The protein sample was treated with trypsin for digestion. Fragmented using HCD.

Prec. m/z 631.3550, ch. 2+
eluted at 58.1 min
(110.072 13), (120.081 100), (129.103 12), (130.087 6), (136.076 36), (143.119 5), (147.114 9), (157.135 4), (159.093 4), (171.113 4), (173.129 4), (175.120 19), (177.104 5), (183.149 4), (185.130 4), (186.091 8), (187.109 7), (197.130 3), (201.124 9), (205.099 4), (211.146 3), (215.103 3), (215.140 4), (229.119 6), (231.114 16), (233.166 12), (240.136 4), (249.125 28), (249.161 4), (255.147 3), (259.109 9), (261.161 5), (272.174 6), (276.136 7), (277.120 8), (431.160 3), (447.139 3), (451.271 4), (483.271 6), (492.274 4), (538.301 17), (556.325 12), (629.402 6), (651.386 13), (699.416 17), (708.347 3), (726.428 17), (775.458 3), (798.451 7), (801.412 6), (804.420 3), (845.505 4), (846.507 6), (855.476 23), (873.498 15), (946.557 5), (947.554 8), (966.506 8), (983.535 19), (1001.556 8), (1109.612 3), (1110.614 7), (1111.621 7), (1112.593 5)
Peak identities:
120.081: Imm-F
175.120: y(1)
233.166: a(2)
255.147: y(2)-NH3
261.161: b(2)
272.174: y(2)
556.325: y(6)
726.428: y(8)
873.498: y(9)
1001.556: y(10)
Putative IDs:
1. IFQFGLGGGIPR [confident, 99%]
Formula: C60H92N16O14; Precursor mass error: -1.9 ppm; Intensity explained: 32%; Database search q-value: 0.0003